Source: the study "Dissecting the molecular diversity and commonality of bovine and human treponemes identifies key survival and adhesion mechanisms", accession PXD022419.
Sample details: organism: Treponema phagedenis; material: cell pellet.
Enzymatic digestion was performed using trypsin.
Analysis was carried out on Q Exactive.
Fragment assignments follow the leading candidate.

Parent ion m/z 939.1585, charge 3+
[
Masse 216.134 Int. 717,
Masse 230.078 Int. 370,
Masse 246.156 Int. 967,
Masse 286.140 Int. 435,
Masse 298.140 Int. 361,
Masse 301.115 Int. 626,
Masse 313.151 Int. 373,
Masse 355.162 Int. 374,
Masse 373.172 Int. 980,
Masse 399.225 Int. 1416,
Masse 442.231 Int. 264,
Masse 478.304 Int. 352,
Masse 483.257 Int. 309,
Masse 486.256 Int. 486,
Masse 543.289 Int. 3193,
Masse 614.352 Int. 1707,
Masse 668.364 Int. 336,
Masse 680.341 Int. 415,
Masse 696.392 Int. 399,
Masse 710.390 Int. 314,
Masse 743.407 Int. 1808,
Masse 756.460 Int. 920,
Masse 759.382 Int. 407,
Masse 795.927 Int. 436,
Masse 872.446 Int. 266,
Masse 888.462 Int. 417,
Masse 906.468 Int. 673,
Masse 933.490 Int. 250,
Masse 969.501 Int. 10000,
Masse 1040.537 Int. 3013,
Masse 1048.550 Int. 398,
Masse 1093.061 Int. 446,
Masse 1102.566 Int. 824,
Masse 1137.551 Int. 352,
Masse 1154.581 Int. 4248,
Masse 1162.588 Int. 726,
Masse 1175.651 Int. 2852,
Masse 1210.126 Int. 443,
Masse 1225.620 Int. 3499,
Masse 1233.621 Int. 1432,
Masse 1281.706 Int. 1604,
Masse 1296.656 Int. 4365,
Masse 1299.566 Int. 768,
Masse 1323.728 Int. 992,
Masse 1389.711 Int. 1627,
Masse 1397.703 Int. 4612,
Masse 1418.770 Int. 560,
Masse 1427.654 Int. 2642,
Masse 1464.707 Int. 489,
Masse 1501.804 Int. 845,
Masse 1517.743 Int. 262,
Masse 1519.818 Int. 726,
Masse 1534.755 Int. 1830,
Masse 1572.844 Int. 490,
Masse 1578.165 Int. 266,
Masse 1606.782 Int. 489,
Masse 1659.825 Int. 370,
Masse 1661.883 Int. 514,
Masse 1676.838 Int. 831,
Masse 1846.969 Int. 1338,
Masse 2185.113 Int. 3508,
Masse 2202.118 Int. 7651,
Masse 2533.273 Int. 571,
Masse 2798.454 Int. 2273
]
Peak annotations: 216.134 = int. SK, 246.156 = y2, 286.140 = int. GID, 298.140 = int. APE, 373.172 = int. GIDS, 399.225 = b4, 486.256 = b5, 543.289 = y5, 614.352 = b6, 743.407 = y7, 795.927 = b16^2, 872.446 = y8, 888.462 = b18^2, 933.490 = precursor-17^3, 969.501 = y9, 1040.537 = y10, 1137.551 = y11-17, 1154.581 = y11, 1225.620 = y12, 1281.706 = b13, 1296.656 = y13, 1397.703 = y14, 1418.770 = b14, 1501.804 = b15-18, 1517.743 = y15-17, 1519.818 = b15, 1534.755 = y15, 1572.844 = b16-18, 1661.883 = b17, 1676.838 = y17, 1846.969 = b19, 2202.118 = y22
Possible peptides:
#1 IGIDSKPLSVEAAHTAANAPESIPAEAR [0.98]
Formula: C121H199N35O42 | Calculated mass: 2814.4512 Da | Matched intensity: 69% | Neutral mass: 2814.454 Da | Residues the ladder does not order: I1-D4, P7-E11, S22-I23, P24-E26, A27-R28